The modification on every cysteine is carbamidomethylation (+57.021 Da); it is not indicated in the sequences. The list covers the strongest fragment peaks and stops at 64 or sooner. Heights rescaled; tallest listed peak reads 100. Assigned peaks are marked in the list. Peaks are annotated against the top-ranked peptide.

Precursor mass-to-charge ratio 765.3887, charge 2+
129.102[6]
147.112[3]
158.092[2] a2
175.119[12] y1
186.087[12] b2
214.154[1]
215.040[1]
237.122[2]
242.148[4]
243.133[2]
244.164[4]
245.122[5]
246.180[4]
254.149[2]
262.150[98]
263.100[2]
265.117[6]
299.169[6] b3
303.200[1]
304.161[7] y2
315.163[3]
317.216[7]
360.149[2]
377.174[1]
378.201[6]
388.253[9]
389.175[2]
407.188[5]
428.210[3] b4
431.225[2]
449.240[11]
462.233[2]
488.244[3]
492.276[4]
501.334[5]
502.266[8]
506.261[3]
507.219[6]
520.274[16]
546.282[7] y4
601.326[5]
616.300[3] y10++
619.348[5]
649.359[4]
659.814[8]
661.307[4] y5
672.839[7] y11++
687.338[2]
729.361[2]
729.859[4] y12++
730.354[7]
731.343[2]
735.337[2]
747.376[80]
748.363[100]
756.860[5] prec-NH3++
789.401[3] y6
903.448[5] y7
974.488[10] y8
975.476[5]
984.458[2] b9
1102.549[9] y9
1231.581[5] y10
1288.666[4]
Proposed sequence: ANLEQANKDLEER (high, 90%)
PTMs: none
Formula: C62H104N20O25
Monoisotopic mass: 1528.7481 Da
Precursor error: +9.6 ppm
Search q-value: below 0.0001
Taxon: Nasonia vitripennis
Order not shown by the fragments: L10-E11

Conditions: The biological material was derived from Nasonia vitripennis. Protein digestion was performed with trypsin. Source instrument: Q Exactive HF.